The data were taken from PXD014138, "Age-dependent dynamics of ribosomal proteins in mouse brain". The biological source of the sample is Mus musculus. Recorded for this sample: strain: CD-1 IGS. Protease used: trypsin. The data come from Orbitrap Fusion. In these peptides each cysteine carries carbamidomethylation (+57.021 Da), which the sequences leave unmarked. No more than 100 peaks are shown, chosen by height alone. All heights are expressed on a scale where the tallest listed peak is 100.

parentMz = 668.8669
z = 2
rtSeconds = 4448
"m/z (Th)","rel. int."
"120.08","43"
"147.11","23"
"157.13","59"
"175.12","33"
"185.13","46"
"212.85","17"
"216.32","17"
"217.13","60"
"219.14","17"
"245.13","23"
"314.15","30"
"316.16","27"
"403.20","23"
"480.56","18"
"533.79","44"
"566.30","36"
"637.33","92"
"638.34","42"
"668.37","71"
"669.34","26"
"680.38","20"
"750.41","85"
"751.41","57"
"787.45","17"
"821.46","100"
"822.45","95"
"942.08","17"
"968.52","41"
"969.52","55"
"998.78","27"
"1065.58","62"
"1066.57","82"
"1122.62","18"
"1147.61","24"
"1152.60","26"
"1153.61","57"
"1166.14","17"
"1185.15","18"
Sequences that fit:
1. ALSPFAIAYLDR	confident, 99%
Formula: C63H97N15O17; Precursor error: +0.4 ppm; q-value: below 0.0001; From protein: Transmembrane protein 214 (Tmem214, Q8BM55); Location: 289-300; Organism: Mus musculus; Observed mass: 1335.719 Da
Matched peaks: 821.46 = y7; 822.45 = y7 iso1; 637.33 = y5; 750.41 = y6; 1066.57 = y9 iso1; 1065.58 = y9; 217.13 = internal-PF-CO; 157.13 = a2; 751.41 = y6 iso1; 185.13 = b2; 120.08 = F immonium; 638.34 = y5 iso1; 968.52 = y8; 566.30 = y4; 175.12 = y1; 316.16 = internal-PFA; 1152.60 = y10; 403.20 = internal-SPFA; 245.13 = internal-PF